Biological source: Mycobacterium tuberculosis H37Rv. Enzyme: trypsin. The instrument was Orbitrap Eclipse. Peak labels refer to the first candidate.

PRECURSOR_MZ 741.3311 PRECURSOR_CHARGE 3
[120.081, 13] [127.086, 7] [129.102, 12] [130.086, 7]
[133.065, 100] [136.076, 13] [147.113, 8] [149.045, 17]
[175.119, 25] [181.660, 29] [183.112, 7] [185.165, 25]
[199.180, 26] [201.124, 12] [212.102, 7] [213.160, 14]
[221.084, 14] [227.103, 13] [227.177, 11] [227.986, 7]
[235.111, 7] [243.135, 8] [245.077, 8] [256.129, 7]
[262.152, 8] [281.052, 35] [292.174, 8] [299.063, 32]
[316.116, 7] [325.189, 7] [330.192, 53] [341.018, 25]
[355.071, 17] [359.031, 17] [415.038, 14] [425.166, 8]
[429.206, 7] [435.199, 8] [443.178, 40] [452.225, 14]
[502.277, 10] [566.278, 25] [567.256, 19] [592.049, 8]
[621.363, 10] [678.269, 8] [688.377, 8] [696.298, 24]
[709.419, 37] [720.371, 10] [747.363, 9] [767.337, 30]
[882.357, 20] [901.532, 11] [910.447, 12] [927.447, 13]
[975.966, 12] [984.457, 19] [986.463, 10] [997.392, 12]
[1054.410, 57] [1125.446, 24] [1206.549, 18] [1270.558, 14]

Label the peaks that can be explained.
y1	175.119
a2	199.180
b2	227.177
y2	262.152
internal-EGE	316.116
y3-NH3	435.199
internal-PETD	443.178
y3	452.225
y4	567.256
y5	696.298
y6	767.337
y7	882.357
b9	984.457
y8	997.392
y9	1054.410
y10	1125.446

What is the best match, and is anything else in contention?
#1 IIEGEPETDLAGDDAEDW[Trp->Kynurenin]SR [fairly confident, 90%]